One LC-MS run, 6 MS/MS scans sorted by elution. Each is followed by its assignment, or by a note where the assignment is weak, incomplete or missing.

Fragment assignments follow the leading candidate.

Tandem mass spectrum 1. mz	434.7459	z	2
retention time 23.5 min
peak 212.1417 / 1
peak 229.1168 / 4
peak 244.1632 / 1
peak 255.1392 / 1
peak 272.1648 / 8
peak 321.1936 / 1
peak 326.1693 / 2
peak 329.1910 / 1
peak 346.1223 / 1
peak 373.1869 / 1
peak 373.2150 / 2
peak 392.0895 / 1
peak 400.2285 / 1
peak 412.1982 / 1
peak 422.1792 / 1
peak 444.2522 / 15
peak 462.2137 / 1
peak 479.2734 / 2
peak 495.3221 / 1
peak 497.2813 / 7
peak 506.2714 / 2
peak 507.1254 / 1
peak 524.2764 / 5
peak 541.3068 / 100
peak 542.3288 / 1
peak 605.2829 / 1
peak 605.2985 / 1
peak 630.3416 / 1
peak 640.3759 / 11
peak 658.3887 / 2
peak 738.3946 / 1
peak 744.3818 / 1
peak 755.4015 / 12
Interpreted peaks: {"373.22": "y3 +TPR", "444.25": "y4 +A", "541.31": "y5 +P", "640.38": "y6 +V", "755.40": "y7 +D", "229.12": "b2 +LD", "255.14": "y2-NH3", "524.28": "y5-NH3"}
First choice: LDVPATPR
Estimated probability: 90%

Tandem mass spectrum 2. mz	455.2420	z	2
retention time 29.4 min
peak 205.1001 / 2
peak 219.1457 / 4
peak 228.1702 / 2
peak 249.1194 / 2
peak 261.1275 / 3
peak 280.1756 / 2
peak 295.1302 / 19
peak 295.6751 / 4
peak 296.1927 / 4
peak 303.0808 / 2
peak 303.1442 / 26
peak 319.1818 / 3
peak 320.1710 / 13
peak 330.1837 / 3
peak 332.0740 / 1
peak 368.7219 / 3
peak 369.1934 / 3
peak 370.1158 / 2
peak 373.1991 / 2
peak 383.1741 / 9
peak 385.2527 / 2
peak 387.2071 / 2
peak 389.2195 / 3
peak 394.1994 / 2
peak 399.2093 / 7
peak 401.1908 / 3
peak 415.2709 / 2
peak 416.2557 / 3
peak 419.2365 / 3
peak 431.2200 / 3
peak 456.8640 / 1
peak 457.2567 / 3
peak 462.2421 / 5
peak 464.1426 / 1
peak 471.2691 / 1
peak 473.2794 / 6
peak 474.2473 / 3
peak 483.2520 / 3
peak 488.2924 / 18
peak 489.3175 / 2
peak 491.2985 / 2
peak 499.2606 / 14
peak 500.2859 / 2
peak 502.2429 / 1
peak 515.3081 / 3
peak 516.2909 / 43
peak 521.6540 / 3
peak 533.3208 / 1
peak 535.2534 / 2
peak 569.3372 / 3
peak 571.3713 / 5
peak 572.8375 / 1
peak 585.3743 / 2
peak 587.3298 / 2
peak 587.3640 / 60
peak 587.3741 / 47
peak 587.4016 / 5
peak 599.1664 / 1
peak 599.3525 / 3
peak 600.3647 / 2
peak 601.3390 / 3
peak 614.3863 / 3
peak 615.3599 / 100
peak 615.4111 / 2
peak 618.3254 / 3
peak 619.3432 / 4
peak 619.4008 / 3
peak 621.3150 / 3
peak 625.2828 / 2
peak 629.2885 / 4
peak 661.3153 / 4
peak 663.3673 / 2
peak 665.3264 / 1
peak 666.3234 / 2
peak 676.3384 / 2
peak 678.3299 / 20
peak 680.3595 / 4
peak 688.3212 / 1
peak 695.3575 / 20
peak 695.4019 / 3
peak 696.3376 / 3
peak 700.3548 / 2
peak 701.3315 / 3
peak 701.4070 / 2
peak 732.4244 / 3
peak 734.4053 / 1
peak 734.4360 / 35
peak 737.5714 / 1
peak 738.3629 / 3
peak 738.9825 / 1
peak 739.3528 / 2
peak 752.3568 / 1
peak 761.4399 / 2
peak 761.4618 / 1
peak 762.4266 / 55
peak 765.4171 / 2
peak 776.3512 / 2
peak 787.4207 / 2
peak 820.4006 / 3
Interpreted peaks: no ion series assigned
First choice: unknown

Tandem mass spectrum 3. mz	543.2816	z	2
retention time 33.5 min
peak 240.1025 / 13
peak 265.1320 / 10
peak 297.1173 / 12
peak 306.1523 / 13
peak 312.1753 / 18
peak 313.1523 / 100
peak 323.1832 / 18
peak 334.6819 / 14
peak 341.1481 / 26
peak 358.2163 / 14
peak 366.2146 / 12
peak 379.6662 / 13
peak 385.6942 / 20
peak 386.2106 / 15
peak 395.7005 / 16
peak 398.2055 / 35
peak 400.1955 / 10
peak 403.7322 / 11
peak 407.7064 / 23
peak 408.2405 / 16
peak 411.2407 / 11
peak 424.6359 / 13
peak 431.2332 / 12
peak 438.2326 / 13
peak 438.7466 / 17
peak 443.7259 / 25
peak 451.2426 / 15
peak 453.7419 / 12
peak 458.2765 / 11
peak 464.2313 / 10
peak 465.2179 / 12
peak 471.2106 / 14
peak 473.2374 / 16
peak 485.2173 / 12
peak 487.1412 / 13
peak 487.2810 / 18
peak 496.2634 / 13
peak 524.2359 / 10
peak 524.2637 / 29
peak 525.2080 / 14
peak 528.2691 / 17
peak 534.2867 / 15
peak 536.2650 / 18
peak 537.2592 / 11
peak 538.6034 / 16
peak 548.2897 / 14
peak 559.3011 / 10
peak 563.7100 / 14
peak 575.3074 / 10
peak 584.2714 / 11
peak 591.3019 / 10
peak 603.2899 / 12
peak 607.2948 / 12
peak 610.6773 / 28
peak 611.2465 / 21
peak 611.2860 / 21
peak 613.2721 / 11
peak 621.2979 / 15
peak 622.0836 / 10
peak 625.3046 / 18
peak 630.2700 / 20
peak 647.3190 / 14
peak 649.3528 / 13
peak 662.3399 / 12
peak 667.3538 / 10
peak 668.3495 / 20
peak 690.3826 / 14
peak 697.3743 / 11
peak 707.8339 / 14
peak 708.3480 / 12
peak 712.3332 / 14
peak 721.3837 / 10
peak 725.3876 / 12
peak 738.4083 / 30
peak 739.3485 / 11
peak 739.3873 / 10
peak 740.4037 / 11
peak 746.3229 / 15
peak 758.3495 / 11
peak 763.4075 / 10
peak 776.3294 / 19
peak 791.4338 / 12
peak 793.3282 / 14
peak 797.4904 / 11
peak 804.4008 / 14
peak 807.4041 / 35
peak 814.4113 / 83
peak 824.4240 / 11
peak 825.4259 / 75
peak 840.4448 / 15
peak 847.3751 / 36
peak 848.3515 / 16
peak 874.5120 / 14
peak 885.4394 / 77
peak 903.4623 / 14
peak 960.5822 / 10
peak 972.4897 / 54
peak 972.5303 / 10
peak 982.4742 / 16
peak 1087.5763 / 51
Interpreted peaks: no ion series assigned
First choice: unknown

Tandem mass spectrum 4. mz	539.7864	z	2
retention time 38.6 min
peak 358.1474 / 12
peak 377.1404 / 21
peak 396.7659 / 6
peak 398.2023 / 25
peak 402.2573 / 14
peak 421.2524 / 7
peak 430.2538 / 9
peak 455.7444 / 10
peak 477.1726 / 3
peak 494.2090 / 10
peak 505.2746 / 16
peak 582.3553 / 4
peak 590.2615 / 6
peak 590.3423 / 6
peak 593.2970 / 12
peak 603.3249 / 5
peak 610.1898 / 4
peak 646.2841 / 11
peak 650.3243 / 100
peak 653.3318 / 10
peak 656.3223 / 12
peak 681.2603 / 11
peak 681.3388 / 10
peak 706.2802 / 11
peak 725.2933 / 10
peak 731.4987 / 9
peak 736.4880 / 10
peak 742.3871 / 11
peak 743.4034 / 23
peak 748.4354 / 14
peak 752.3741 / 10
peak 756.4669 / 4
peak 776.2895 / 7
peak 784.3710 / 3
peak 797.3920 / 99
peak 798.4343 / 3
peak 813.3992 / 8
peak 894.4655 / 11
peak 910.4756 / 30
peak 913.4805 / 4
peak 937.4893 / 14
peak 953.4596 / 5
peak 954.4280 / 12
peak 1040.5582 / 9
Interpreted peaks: no ion series assigned
First choice: unassigned

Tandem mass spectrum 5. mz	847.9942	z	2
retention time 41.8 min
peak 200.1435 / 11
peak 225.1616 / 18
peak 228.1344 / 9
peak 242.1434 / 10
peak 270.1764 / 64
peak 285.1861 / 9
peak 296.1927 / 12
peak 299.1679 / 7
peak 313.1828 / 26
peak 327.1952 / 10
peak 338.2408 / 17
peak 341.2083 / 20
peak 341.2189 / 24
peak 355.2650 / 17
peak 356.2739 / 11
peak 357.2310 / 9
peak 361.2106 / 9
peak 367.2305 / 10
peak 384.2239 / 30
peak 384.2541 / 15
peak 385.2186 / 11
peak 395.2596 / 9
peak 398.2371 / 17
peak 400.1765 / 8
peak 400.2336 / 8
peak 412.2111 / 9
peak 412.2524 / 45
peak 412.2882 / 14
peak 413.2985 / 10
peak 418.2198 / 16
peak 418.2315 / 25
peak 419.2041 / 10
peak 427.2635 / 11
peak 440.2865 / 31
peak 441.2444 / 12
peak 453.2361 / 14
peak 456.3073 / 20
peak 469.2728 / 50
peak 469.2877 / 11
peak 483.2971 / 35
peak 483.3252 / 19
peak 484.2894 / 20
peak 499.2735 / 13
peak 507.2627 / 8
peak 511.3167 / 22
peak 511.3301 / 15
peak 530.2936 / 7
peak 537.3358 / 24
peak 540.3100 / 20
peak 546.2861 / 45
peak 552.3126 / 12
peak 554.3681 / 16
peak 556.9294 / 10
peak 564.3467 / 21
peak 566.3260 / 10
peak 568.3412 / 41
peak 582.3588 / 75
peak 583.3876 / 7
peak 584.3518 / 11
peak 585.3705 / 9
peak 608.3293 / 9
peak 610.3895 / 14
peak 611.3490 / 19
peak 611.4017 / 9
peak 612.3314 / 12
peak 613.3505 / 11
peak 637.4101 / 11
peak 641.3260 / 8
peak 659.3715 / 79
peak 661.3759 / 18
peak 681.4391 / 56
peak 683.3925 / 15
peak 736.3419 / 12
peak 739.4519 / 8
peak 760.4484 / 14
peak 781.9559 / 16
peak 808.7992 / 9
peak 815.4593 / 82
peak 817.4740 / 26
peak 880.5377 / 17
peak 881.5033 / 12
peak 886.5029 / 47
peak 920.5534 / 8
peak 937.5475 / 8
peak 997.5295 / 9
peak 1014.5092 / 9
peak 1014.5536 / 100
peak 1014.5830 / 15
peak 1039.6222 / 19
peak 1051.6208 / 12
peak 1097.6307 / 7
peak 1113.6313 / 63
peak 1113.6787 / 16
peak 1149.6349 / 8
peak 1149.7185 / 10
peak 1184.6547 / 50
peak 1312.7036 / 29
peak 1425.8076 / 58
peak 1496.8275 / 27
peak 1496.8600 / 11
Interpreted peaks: {"1113.63": "y11", "1184.65": "y12 +A", "228.13": "b2 +VQ", "299.17": "b3 +A", "398.24": "b4 +V", "511.33": "b5 +L", "582.36": "b6 +A", "881.50": "b9 +ALD", "1051.62": "b11 +AV", "564.35": "b6-H2O", "483.33": "a5", "554.37": "a6"}
First choice: VQAVLAALDAVEGLGLR
Estimated probability: 30%

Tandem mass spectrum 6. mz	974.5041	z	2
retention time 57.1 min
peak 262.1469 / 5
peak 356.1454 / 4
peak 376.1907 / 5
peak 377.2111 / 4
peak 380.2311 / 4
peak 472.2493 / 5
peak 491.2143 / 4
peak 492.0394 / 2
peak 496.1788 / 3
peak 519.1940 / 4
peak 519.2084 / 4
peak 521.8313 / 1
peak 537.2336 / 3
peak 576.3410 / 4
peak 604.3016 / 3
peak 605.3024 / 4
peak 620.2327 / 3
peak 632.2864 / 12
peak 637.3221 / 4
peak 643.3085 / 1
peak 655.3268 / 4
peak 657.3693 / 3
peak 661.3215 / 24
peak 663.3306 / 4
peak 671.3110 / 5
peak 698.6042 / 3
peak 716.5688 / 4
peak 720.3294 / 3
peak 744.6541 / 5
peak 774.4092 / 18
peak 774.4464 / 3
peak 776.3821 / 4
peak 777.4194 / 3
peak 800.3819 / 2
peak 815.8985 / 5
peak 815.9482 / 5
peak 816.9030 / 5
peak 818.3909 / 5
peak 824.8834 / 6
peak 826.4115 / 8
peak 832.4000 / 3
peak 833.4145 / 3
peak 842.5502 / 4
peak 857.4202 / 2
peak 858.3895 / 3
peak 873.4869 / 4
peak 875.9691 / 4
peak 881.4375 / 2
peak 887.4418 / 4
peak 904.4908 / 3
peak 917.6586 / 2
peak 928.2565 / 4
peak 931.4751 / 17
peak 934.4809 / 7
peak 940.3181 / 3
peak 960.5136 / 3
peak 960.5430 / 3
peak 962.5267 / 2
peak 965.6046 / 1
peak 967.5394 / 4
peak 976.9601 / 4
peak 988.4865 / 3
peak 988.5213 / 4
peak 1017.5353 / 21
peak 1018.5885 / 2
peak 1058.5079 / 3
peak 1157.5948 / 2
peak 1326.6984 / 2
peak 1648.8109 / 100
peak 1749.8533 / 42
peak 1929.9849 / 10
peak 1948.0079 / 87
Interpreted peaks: no ion series assigned
First choice: unknown

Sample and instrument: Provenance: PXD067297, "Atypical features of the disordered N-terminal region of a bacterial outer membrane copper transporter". Biological source: Caulobacter vibrioides NA1000. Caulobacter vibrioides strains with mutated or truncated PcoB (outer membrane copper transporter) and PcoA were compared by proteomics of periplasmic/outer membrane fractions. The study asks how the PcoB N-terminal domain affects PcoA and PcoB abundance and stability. Protein cleavage by trypsin. Note that the instrument was timsTOF Pro.